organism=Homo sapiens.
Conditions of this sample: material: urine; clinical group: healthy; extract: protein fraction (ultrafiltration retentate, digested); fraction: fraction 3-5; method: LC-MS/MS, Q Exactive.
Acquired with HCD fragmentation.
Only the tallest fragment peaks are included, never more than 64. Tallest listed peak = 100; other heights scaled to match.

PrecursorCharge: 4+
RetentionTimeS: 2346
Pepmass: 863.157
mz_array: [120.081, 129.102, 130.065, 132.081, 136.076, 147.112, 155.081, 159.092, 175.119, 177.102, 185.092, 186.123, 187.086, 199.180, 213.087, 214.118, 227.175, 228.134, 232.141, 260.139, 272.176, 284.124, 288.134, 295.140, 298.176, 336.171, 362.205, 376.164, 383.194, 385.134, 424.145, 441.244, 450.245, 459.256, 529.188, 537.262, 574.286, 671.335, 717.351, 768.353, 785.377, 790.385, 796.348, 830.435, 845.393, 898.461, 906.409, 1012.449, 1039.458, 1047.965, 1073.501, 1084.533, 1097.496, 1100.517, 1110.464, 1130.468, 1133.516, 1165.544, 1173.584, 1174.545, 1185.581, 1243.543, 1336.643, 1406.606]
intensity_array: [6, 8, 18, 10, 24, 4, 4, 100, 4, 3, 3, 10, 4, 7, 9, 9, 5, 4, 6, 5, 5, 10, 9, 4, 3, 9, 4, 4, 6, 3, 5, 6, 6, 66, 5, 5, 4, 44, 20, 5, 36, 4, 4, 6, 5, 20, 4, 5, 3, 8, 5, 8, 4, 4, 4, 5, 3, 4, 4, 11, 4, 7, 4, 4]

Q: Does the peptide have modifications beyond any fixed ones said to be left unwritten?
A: Yes. Mods: cyclisation to pyroglutamate on the N-terminus.

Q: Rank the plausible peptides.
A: (-17.03)-QADSGSSEEKQLYNKYPDAVATWLNPDPSQK
Conf.: secure, 99%

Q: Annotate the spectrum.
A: [(147.112, "y1"), (362.205, "y3"), (459.256, "y4"), (574.286, "y5"), (671.335, "y6"), (336.171, "y6 2+"), (785.377, "y7"), (898.461, "y8"), (1084.533, "y9"), (1185.581, "y10"), (385.134, "b4"), (529.188, "b6"), (1130.468, "b11"), (1243.543, "b12"), (1406.606, "b13"), (906.409, "b16 2+"), (1012.449, "b18 2+"), (1047.965, "b19 2+"), (1097.496, "b20 2+"), (129.102, "y1-H2O"), (441.244, "y4-H2O"), (768.353, "y7-NH3"), (424.145, "b5-H2O"), (1039.458, "b19-NH3 2+"), (1174.545, "b22-H2O 2+"), (155.081, "a2"), (185.092, "int. PS"), (213.087, "int. PD"), (228.134, "int. LN"), (260.139, "int. TW-CO"), (284.124, "int. PDA"), (288.134, "int. TW"), (383.194, "int. PDAV"), (136.076, "Y immonium"), (159.092, "W immonium")]

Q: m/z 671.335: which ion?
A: The ion observed at m/z 671.335 is y6. It represents the last 6 residues (PDPSQK), charge 1+.

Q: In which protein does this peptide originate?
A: Osteopontin (SPP1, P10451), residues 21 to 51.

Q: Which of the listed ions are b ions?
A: b4, b6, b11, b12, b13, b16, b18, b19 and b20.